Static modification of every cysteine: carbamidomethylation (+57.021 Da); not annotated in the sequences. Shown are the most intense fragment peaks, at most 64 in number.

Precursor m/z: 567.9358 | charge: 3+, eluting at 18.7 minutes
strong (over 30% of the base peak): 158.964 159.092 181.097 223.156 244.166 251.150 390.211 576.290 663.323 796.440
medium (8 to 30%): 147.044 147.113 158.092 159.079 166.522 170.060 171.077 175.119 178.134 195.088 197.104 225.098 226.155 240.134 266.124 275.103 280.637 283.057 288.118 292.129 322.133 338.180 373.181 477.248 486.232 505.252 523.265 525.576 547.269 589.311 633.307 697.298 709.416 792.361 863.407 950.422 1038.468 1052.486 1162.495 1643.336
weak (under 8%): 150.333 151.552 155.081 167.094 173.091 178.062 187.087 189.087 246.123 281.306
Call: EKAGHQTSAESWGTGR (confidence 99%)
Chemical formula: C70H108N24O26; Monoisotopic mass: 1700.7867 Da; Mass error: -0.6 ppm; Cleavages seen: 8 of 15; Neutral mass: 1700.786 Da; Stretches of unproven order: E1-H5, Q6-T7, G13-G15
Assignments: 158.092 y1-NH3, 159.092 W immonium, 175.119 y1, 240.134 b2-H2O, 266.124 int(AGH), 288.118 int(SAE), 373.181 y4-NH3, 390.211 y4, 505.252 b5-H2O, 523.265 b5, 576.290 y5, 633.307 b6-H2O, 663.323 y6, 792.361 y7, 863.407 y8, 950.422 y9, 1162.495 y11-NH3

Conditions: The sample originates from Madurella mycetomatis. Conditions of this sample: strain: MM55; material: mycelia; treatment: iron limitation; time: 7 days; medium: iron-deplete yeast nitrogen base with glucose and glutamine, pH 6.5; extract: SDS lysate, FASP tryptic digest. Protease: trypsin. MS2 spectra: HCD, acquired on Q Exactive.